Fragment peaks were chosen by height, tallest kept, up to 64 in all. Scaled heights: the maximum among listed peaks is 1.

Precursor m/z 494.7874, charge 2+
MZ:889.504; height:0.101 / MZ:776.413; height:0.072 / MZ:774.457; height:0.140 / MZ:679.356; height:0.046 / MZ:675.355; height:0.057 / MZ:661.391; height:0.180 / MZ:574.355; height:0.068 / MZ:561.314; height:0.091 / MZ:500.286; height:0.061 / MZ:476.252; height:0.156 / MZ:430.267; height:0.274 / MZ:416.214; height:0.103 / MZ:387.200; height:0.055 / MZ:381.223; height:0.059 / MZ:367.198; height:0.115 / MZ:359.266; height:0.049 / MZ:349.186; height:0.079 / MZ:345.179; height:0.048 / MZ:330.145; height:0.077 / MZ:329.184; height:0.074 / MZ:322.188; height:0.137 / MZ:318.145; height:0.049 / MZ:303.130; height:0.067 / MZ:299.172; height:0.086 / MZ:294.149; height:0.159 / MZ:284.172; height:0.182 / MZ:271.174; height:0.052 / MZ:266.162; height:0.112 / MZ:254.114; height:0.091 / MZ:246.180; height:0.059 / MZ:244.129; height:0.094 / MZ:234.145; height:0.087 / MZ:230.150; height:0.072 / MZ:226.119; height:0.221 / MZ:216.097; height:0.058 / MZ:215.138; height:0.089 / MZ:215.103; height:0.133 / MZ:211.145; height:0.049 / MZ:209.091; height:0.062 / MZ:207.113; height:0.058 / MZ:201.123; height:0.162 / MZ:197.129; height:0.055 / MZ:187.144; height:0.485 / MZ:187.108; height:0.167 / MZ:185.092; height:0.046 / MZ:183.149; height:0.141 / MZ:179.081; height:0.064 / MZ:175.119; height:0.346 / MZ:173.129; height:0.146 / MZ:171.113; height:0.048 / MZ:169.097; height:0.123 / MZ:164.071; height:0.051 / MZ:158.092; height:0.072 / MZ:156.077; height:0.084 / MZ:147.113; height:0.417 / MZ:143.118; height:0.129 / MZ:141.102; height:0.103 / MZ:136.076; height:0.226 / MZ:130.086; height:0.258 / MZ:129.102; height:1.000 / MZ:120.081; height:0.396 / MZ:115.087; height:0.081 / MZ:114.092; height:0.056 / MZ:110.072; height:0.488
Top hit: VDISSQLVK, probability 0.99
Modifications: none | Chemical formula: C43H77N11O15 | Calculated monoisotopic mass: 987.5601 Da | Precursor error: +0.2 ppm | Matched intensity: 30% | Cleavages seen: 7 of 8 | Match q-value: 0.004 | Observed mass: 987.560 Da | Order taken from the database: S5-Q6
Annotation:
MZ:889.504; height:0.101; ann:y8 / MZ:776.413; height:0.072; ann:n/a / MZ:774.457; height:0.140; ann:y7 / MZ:679.356; height:0.046; ann:n/a / MZ:675.355; height:0.057; ann:n/a / MZ:661.391; height:0.180; ann:y6 / MZ:574.355; height:0.068; ann:y5 / MZ:561.314; height:0.091; ann:n/a / MZ:500.286; height:0.061; ann:n/a / MZ:476.252; height:0.156; ann:n/a / MZ:430.267; height:0.274; ann:n/a / MZ:416.214; height:0.103; ann:n/a / MZ:387.200; height:0.055; ann:n/a / MZ:381.223; height:0.059; ann:n/a / MZ:367.198; height:0.115; ann:n/a / MZ:359.266; height:0.049; ann:y3 / MZ:349.186; height:0.079; ann:n/a / MZ:345.179; height:0.048; ann:n/a / MZ:330.145; height:0.077; ann:n/a / MZ:329.184; height:0.074; ann:n/a / MZ:322.188; height:0.137; ann:y6-H2O²⁺ / MZ:318.145; height:0.049; ann:n/a / MZ:303.130; height:0.067; ann:n/a / MZ:299.172; height:0.086; ann:n/a / MZ:294.149; height:0.159; ann:n/a / MZ:284.172; height:0.182; ann:n/a / MZ:271.174; height:0.052; ann:n/a / MZ:266.162; height:0.112; ann:n/a / MZ:254.114; height:0.091; ann:n/a / MZ:246.180; height:0.059; ann:y2 / MZ:244.129; height:0.094; ann:n/a / MZ:234.145; height:0.087; ann:n/a / MZ:230.150; height:0.072; ann:n/a / MZ:226.119; height:0.221; ann:n/a / MZ:216.097; height:0.058; ann:n/a / MZ:215.138; height:0.089; ann:n/a / MZ:215.103; height:0.133; ann:b2 / MZ:211.145; height:0.049; ann:n/a / MZ:209.091; height:0.062; ann:n/a / MZ:207.113; height:0.058; ann:n/a / MZ:201.123; height:0.162; ann:n/a / MZ:197.129; height:0.055; ann:n/a / MZ:187.144; height:0.485; ann:n/a / MZ:187.108; height:0.167; ann:a2 / MZ:185.092; height:0.046; ann:n/a / MZ:183.149; height:0.141; ann:n/a / MZ:179.081; height:0.064; ann:n/a / MZ:175.119; height:0.346; ann:n/a / MZ:173.129; height:0.146; ann:n/a / MZ:171.113; height:0.048; ann:n/a / MZ:169.097; height:0.123; ann:n/a / MZ:164.071; height:0.051; ann:n/a / MZ:158.092; height:0.072; ann:n/a / MZ:156.077; height:0.084; ann:n/a / MZ:147.113; height:0.417; ann:y1 / MZ:143.118; height:0.129; ann:n/a / MZ:141.102; height:0.103; ann:n/a / MZ:136.076; height:0.226; ann:n/a / MZ:130.086; height:0.258; ann:y1-NH3 / MZ:129.102; height:1.000; ann:y1-H2O / MZ:120.081; height:0.396; ann:n/a / MZ:115.087; height:0.081; ann:n/a / MZ:114.092; height:0.056; ann:n/a / MZ:110.072; height:0.488; ann:n/a

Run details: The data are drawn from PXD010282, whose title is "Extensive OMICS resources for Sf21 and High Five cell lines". Species listed for the study: Spodoptera frugiperda and Trichoplusia ni. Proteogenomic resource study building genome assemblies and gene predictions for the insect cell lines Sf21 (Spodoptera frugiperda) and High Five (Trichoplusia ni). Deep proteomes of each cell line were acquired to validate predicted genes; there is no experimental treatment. The sample: strain: Sf21; material: cells; extract: tryptic peptides, high pH reversed-phase prefractionated; method: MaxQuant Andromeda peak list, HCD FTMS. The protein sample was treated with trypsin for digestion. The peak lists were processed by MaxQuant, which moves fragments of known charge to their 1+ m/z.